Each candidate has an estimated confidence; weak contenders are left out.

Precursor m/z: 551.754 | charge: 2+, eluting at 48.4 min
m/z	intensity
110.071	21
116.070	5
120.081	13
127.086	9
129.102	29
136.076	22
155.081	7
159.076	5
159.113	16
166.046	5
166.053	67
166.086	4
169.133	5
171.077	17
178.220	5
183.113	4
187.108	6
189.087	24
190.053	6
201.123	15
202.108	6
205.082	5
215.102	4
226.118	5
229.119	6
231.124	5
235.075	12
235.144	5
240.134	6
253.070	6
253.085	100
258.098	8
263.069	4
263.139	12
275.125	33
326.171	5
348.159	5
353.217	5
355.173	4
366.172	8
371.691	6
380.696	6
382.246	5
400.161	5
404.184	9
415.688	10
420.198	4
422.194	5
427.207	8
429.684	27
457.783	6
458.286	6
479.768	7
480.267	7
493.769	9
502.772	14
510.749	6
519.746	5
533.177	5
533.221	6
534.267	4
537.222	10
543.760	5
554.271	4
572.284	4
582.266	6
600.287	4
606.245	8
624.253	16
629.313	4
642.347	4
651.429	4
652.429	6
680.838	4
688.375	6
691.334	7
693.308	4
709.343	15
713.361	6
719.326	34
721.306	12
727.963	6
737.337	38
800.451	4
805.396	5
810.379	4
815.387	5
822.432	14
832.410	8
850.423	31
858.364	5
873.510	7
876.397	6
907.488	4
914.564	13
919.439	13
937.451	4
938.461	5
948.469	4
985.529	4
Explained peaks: y2 253.085 | y1 166.053 | b6 737.337 | b6-H2O 719.326 | b2 275.125 | b7 850.423 | y2-CH4SO 189.087 | imm(H) 110.071 | b5 624.253 | SI internal 201.123 | a6 709.343 | a7 822.432 | b8-H2O 919.439 | imm(F) 120.081 | y2-H2O 235.075 | b4 537.222 | b3-H2O 404.184 | b5-H2O 606.245 | b7-H2O 832.410 | y3 366.172 | HFD internal 400.161 | y3-H2O 348.159 | b8 13C 938.461 | b3 422.194 | b8 937.451 | SI-H2O internal 183.113 | y7-H2O 810.379
Matches:
1) HHFDSILSM(+15.99), probability 99%
Modified residues: oxidation on M9
Elemental formula: C48H71N13O15S
Monoisotopic mass: 1101.4913 Da
Share of listed intensity explained: 50%
Bonds covered: 7 of 8
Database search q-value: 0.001
From protein: MOB kinase activator 3C (MOB3C, Q70IA8)
Species: Homo sapiens
Neutral mass: 1101.493 Da

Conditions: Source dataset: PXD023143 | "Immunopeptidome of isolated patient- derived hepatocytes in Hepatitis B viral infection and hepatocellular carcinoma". This sample is of Homo sapiens origin. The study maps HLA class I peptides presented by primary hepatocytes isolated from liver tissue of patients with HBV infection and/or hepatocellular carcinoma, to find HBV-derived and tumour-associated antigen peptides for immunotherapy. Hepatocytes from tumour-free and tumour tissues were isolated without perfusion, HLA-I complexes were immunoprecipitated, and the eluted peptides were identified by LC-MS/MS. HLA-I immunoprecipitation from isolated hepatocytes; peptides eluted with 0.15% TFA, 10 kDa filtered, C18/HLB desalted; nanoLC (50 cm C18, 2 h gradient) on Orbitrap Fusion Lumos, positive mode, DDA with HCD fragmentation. A protease was not used on the sample before the peptides were measured. Precursors were fragmented using HCD; instrument: Orbitrap Fusion Lumos.